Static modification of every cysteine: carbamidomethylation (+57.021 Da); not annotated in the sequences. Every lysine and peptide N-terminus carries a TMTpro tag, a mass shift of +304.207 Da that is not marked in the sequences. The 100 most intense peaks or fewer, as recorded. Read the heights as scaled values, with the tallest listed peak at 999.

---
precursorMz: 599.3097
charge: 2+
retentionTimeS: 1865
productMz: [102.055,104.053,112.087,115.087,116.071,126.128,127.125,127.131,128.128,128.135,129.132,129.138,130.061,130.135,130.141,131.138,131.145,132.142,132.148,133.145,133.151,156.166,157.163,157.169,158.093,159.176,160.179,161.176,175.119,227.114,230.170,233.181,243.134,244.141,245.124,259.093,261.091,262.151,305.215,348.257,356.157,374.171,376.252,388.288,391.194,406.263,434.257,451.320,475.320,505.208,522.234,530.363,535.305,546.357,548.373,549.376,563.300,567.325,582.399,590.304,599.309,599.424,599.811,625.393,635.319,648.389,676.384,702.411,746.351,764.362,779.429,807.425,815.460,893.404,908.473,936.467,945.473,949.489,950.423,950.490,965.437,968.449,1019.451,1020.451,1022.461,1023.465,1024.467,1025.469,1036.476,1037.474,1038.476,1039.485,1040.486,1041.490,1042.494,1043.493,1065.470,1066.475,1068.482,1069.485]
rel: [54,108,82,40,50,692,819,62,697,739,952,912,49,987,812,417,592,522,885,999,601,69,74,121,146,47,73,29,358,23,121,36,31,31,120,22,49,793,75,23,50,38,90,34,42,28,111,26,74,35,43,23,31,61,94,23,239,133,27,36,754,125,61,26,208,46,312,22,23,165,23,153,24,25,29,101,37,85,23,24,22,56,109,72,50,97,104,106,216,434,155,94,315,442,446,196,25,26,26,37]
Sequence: EELMESR
Probability: 99%
Formula: C43[13C]7H85N11[15N]2O18S
Theoretical neutral mass: 1196.6032 Da
Intensity explained: 75%
Protein match: Lamin-B1 (LMNB1, P20700)
Position in protein: 291-297
Taxon: Homo sapiens
Observed mass: 1196.605 Da
Marked peaks: imm E = 102.055, imm M = 104.053, imm R-17 = 112.087, reporter = 126.128, reporter = 127.125, reporter = 127.131, reporter = 128.128, reporter = 128.135, reporter = 129.132, reporter = 129.138, reporter = 130.135, reporter = 130.141, reporter = 131.138, reporter = 131.145, reporter = 132.142, reporter = 132.148, reporter = 133.145, reporter = 133.151, y1-17 = 158.093, y1 = 175.119, y2-18 = 244.141, y2-17 = 245.124, y2 = 262.151, whole tag = 305.215, y3-17 = 374.171, y3 = 391.194, a1 = 406.263, b1 = 434.257, y4-17 = 505.208, y4 = 522.234, a2 = 535.305, b2 = 563.300, precursor-18^2 = 590.304, precursor^2 = 599.309, precursor^2 M+1 = 599.811, y5 = 635.319, a3 = 648.389, b3 = 676.384, y6-18 = 746.351, y6 = 764.362, a4 = 779.429, b4 = 807.425, a5 = 908.473, b5 = 936.467

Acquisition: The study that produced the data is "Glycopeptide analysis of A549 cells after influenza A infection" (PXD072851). Sample details: organism: Homo sapiens; influenza A virus; strain: A549; material: cells; fraction: F13. The digesting enzyme was trypsin. The peptide ions were fragmented by HCD.